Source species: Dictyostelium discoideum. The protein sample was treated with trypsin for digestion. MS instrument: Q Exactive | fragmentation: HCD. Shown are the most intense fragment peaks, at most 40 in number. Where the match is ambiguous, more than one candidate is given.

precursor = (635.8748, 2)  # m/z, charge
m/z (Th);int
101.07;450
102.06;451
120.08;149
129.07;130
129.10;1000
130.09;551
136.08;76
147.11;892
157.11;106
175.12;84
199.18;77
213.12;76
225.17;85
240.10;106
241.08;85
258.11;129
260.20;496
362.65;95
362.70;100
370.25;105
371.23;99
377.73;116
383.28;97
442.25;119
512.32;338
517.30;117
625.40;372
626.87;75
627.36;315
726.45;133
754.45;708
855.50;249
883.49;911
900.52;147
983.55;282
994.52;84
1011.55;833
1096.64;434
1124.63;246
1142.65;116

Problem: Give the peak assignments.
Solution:
147.11,y1
260.20,y2
517.30,y4
383.28,b3
512.32,b4
625.40,b5
754.45,b6
377.73,b6^2+
883.49,b7
442.25,b7^2+
1011.55,b8
1124.63,b9
129.10,y1-18
130.09,y1-17
370.25,y3-18
371.23,y3-17
994.52,b8-17
726.45,a6
855.50,a7
983.55,a8
1096.64,a9
626.87,parent-18^2+
627.36,parent-17^2+
240.10,internal EQ-18
258.11,internal EQ
101.07,imm. Q
102.06,imm. E

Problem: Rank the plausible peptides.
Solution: RILELEEQLK
Confidence in the match: very high, 99%

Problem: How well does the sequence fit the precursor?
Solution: That is an error of +4.6 ppm, since the calculated m/z is 635.8719.

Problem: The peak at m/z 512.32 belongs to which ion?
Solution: m/z 512.32, ion b4, the first 4 residues (RILE), charge 1+.

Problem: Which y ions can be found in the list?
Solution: y1, y2 and y4.

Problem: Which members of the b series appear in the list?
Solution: b3, b4, b5, b6, b7, b8 and b9.